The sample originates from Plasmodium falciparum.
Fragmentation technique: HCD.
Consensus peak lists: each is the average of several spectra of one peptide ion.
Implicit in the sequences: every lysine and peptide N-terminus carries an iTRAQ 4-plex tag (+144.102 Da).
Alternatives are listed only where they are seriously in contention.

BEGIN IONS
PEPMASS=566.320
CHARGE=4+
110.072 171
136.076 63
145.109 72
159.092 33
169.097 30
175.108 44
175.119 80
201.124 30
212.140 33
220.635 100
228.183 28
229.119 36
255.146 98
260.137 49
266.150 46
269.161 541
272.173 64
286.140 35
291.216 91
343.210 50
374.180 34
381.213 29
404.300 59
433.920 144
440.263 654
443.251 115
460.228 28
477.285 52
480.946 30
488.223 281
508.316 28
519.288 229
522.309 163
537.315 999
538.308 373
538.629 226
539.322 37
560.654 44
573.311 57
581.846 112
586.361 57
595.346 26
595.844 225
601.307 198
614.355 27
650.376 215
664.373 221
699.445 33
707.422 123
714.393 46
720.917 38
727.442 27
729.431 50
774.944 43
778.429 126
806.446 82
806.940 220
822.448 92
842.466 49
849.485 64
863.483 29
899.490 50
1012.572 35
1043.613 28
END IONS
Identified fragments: y1 +R (175.12), y2 +P (272.17), y3 +A (343.21), y4 +P (440.26), y4^2+ (220.64), y5 +P (537.32), y5^2+ (269.16), y7 +GI (707.42), y8 +D (822.45), y13^2+ (774.94), b1 +D (260.14), b2 +N (374.18), b3 +N (488.22), b4 +L (601.31), b5 +L (714.39), b7 +GK (1043.61), b7^2+ (522.31), b8^2+ +F (595.84), b9^2+ +H (664.37), b9^3+ (443.25), b10^2+ +L (720.92), b10^3+ (480.95), b11^2+ +D (778.43), b11^3+ (519.29), b12^2+ +G (806.94), b13^2+ +I (863.48), y2-NH3 (255.15), a3 (460.23), a4 (573.31), int PA (169.10), int LD-CO (201.12), int LD (229.12), int PPA (266.15), int LDG (286.14), int GKFH (614.36), Imm-H (110.07), tag ion (145.11)
Top candidate: DNNLLGKFHLDGIPPAPR, 99%
Modified residues: only the fixed ones
Formula: C97[13C]6H164N28[15N]2O27
Calculated monoisotopic mass: 2261.2524 Da